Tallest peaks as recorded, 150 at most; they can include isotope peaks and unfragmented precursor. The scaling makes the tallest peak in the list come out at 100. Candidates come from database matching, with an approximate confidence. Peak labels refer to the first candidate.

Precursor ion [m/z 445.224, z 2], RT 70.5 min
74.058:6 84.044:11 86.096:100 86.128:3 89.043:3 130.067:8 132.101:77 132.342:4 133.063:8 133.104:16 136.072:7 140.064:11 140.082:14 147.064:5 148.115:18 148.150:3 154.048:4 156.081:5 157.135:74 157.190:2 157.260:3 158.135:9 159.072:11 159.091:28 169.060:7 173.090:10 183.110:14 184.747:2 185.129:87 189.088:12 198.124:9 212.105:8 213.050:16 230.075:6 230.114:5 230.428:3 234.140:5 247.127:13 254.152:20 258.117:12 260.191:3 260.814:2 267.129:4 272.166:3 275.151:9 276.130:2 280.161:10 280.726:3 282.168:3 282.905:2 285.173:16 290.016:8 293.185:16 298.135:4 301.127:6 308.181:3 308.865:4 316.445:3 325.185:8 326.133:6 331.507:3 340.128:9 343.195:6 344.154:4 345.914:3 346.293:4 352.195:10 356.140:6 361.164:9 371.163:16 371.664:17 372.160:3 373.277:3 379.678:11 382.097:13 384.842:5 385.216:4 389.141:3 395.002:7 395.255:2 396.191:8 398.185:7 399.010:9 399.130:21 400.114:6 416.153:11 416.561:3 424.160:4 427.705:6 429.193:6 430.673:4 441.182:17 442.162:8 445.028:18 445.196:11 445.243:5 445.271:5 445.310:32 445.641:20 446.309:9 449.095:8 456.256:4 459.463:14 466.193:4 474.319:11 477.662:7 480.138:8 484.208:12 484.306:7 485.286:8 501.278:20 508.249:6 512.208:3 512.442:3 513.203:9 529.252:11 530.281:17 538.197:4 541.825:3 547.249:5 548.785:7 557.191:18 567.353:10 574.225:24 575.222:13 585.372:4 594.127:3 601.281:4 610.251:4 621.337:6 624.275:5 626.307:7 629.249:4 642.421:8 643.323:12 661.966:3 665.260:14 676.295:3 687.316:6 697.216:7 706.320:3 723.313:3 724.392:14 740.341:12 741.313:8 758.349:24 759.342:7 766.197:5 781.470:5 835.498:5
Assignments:
y1 +L	132.101
y2 +D	247.127
y3 +N	361.164
y4 +W	547.249
b2 +AL	185.129
b4 +SA	343.195
b6 +WN	643.323
b7 +D	758.349
y6-H2O	687.316
b3-H2O	254.152
b4-H2O	325.185
b7-H2O	740.341
b7-NH3	741.313
a2	157.135
internal-WND	416.153
imm. L/I	86.096
imm. W	159.091
y1 M+1	133.104
Match: ALSAWNDL (prob. 90%)
Modifications: none | Elemental formula: C40H60N10O13 | Calculated monoisotopic mass: 888.4341 Da | Matched intensity: 34% | Bond coverage: 5 of 7 | Source protein: NAD(P)/FAD-dependent oxidoreductase (ndh, I3R533) | Taxon: Haloferax mediterranei | Precursor neutral mass: 888.433 Da

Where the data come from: Taxonomy: Haloferax mediterranei ATCC 33500. Conditions of this sample: strain: R-4 (ATCC 33500); material: membrane fraction (detergent micelles); genotype: wild type; treatment: anaerobic with 50 mM nitrate (denitrifying); time: 6 days anaerobic incubation; medium: 20% salt water with 0.5% yeast extract; extract: Triton X-100 solubilised membrane proteins; method: reversed-phase peptide LC, positive ESI QTOF, Auto MS/MS. The protease used was trypsin. Ions fragmented via CID.